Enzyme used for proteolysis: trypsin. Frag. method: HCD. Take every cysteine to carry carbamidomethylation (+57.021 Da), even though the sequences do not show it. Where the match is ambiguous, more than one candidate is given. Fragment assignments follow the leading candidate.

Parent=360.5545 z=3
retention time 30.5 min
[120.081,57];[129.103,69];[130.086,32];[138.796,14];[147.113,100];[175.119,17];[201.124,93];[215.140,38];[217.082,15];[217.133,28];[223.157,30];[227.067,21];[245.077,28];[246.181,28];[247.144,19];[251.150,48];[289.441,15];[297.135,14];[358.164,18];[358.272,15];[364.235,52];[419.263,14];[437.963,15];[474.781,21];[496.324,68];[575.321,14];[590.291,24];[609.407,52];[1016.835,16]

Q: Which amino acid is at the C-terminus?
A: K (lysine).

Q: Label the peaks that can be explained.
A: {"147.113": "y1", "246.181": "y2", "496.324": "y4", "609.407": "y5", "419.263": "y7++", "358.164": "b3", "129.103": "y1-H2O", "130.086": "y1-NH3", "474.781": "y8-H2O++", "215.140": "a2", "364.235": "internal IIH"}

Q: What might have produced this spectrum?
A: LEDIIHLVK
Conf.: 99%

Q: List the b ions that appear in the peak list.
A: b3.